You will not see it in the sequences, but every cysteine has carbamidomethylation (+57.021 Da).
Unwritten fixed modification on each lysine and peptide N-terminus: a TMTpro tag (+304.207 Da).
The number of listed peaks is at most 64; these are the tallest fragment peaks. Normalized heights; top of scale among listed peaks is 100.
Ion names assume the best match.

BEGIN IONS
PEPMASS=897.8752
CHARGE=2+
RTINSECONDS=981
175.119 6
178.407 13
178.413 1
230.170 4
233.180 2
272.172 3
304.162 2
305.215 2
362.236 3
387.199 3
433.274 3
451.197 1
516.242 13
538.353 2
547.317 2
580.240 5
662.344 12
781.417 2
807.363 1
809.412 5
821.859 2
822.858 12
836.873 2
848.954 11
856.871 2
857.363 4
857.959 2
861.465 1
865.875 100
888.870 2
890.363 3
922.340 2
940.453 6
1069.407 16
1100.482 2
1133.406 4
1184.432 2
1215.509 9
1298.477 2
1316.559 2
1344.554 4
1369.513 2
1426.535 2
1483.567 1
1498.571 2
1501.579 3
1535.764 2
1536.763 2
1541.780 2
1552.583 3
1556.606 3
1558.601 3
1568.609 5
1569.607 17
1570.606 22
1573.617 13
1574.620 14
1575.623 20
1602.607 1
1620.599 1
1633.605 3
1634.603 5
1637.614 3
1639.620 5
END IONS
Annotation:
- y1 +R, 175.119
- y2 +E, 304.162
- y3 +M[Oxidation], 451.197
- y4 +E, 580.240
- y8, 1133.406
- b1 +G, 362.236
- b2 +A, 433.274
- b3 +N, 547.317
- b4 +D, 662.344
- b5 +F, 809.412
- b6 +M, 940.453
- b7 +C, 1100.482
- b8 +D, 1215.509
- b9 +E, 1344.554
- y3-64, 387.199
- y4-64, 516.242
- y7-64, 922.340
- y8-64, 1069.407
- y9-64, 1184.432
- y10-64, 1298.477
- y11-64, 1369.513
- b11-18, 1602.607
- a5, 781.417
- a9, 1316.559
- precursor-64^2+, 865.875
- precursor-18^2+, 888.870
- intact tag, 305.215
Shortlist:
  GANDFMCDEM[Oxidation]ER (99%)
Mods: oxidation on M10
Elemental formula: C65[13C]7H112N18[15N]2O27S3
Theoretical neutral mass: 1793.7343 Da
Error: +0.8 ppm
Explained intensity: 52%
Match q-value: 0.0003
Source protein: T-complex protein 1 subunit alpha (TCP1, P17987)
Position in protein: 379-390
Measured neutral mass: 1793.736 Da

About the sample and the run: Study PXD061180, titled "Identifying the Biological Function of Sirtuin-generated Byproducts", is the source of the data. The sample was prepared from Homo sapiens. Sample conditions: strain: HCT116; material: cell lysate; extract: soluble fraction after 48-58 °C heat gradient; multiplexed treatments: water control, O-acetyl-ADP-ribose, ADP-ribose, nicotinamide, NAD, AMP (1 mM each). Proteins were proteolysed with trypsin. Recorded with HCD fragmentation (instrument: Orbitrap Fusion Lumos).